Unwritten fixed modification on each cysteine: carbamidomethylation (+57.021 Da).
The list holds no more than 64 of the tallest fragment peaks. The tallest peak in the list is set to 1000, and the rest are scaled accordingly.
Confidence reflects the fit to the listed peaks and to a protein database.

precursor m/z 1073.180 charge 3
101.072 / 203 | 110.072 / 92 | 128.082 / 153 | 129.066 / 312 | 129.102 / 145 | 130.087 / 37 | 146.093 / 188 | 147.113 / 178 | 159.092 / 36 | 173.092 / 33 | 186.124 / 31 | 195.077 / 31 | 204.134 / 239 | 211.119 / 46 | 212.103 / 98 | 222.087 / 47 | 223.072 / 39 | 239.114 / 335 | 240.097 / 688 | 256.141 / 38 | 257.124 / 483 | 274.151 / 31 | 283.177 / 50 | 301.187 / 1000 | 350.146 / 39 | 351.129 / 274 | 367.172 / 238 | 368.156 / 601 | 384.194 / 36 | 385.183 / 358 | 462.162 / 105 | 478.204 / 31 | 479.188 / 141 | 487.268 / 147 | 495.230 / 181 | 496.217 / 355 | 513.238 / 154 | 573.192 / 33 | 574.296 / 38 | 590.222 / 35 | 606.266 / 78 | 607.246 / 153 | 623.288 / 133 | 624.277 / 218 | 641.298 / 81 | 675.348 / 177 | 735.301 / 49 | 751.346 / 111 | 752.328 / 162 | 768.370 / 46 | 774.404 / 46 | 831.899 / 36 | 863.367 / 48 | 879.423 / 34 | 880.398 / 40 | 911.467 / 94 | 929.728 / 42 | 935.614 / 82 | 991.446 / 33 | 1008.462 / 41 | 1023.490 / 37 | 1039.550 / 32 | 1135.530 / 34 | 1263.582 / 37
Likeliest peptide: QQQQQQQQQQQQQQQQQQHVTSWPGK at M+1
Reliability: more likely than not, 65%
What each peak is: {"y1": 147.113, "y2": 204.134, "y3": 301.187, "y4": 487.268, "y5": 574.296, "y6": 675.348, "y7": 774.404, "y8": 911.467, "y9": 1039.550, "b2": 257.124, "b3": 385.183, "b4": 513.238, "b5": 641.298, "y1-H2O": 129.102, "y1-NH3": 130.087, "y2-H2O": 186.124, "y3-H2O": 283.177, "y14-NH3++": 831.899, "y17-H2O++": 1023.490, "b2-H2O": 239.114, "b2-NH3": 240.097, "b3-H2O": 367.172, "b3-NH3": 368.156, "b4-H2O": 495.230, "b4-NH3": 496.217, "b5-H2O": 623.288, "b5-NH3": 624.277, "b6-H2O": 751.346, "b6-NH3": 752.328, "b7-H2O": 879.423, "b7-NH3": 880.398, "b8-NH3": 1008.462, "b9-H2O": 1135.530, "b10-H2O": 1263.582, "a1": 101.072, "H immonium": 110.072, "W immonium": 159.092}

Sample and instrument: The sample was sourced from Homo sapiens. Conditions of this sample: material: peripheral blood mononuclear cells; treatment: untreated control; extract: nuclear proteins; method: Q Exactive LC-MS/MS. The digestion used trypsin. Precursor fragmentation: HCD.